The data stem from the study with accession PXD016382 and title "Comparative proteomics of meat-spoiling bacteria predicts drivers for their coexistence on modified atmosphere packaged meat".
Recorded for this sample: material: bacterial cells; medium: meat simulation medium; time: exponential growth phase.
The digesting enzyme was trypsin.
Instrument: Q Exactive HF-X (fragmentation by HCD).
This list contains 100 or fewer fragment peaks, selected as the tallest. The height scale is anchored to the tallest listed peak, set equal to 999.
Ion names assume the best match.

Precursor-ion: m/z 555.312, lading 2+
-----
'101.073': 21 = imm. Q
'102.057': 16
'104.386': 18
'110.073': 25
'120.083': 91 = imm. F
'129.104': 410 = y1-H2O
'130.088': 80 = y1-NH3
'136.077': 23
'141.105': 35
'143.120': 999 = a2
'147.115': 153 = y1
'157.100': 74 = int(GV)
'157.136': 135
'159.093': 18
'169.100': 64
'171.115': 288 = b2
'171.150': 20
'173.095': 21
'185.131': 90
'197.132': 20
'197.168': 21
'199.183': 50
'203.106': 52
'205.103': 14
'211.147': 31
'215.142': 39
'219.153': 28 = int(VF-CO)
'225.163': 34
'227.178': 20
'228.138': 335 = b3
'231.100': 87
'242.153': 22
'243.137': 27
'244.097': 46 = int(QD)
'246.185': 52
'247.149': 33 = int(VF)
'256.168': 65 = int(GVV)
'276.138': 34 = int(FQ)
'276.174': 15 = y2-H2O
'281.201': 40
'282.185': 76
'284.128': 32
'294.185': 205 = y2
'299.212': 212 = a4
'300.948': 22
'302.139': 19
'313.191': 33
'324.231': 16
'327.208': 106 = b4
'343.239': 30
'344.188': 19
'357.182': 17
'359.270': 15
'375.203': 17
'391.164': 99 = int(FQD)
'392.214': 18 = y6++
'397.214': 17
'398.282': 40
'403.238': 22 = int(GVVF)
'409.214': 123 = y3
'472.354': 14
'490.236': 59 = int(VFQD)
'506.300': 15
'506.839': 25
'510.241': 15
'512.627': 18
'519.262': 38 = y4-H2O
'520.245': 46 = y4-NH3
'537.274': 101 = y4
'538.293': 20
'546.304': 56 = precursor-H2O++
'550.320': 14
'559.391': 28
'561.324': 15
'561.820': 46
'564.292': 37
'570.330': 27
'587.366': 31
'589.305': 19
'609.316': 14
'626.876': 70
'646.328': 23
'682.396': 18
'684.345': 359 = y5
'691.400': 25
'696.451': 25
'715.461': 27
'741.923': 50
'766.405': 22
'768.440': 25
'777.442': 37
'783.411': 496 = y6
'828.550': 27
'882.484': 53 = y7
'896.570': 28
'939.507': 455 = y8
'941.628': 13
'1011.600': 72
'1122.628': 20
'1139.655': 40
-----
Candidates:
1) GIGVVFQDFK: firm, 99%
Elemental formula: C53H80N12O14 | Monoisotopic mass: 1108.5917 Da | Taxon: Brochothrix thermosphacta | Neutral mass: 1108.609 Da | Order not fixed by the main ion series: G1-I2